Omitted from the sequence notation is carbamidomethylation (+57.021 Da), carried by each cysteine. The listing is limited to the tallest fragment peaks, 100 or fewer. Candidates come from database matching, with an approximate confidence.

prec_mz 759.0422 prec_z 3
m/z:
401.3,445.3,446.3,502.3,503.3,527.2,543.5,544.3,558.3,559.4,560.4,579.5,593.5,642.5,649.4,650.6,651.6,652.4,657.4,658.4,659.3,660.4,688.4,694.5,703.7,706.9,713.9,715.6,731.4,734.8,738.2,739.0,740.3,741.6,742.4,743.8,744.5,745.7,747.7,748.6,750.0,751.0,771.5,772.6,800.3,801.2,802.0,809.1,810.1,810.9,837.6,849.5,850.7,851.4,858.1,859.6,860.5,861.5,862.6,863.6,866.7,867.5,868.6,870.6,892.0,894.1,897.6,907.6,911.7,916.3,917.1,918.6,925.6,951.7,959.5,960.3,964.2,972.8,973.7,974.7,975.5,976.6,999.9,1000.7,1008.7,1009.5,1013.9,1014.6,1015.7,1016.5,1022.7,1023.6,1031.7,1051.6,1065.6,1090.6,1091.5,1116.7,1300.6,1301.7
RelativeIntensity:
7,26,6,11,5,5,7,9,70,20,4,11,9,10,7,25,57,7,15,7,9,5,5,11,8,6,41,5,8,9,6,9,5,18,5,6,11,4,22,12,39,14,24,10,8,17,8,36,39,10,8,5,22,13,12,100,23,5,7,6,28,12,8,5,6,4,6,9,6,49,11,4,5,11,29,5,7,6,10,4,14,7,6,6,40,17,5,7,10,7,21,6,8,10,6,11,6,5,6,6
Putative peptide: VCNAVDPSKDVDGFNVINVGR
Probability correct: 99%
Also possible: none
Molecular formula: C96H155N29O33S
Precursor error: -0.7 ppm
Backbone bonds with an ion: 12 of 20
Source protein: methenyltetrahydrofolate cyclohydrolase (A0A8W8IQG9)
Species: Magallana gigas
Measured neutral mass: 2274.105 Da
Marked peaks:
| m/z | ion |
|---|---|
| 445.3 | y4 |
| 446.3 | y4 isotope |
| 527.2 | b5-17 |
| 544.3 | b5 |
| 558.3 | y5 |
| 559.4 | y5 isotope |
| 593.5 | b11^2 |
| 657.4 | y6 |
| 658.4 | y6 isotope |
| 659.3 | b6 |
| 771.5 | y7 |
| 772.6 | y7 isotope |
| 809.1 | y15^2 |
| 810.1 | b15^2 |
| 859.6 | b16^2 |
| 866.7 | y16^2 |
| 916.3 | y17^2 or b17^2 |
| 918.6 | y8 |
| 951.7 | y18^2 |
| 975.5 | y9 |
| 976.6 | y9 isotope |
| 1008.7 | y19^2 |
| 1022.7 | b19^2 |
| 1090.6 | y10 |
| 1091.5 | y10 isotope |
| 1300.6 | b12 |
| 1301.7 | b12 isotope |

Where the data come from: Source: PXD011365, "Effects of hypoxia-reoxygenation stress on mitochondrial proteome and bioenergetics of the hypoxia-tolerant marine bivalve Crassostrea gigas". Source organism: Magallana gigas. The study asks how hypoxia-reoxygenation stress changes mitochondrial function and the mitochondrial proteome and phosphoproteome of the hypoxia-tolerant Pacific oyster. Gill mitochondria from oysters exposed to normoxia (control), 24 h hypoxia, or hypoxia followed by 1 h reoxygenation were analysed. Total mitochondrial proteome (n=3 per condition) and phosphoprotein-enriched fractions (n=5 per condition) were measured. Enzyme: trypsin. Expect fragment mass errors of up to 0.5 m/z.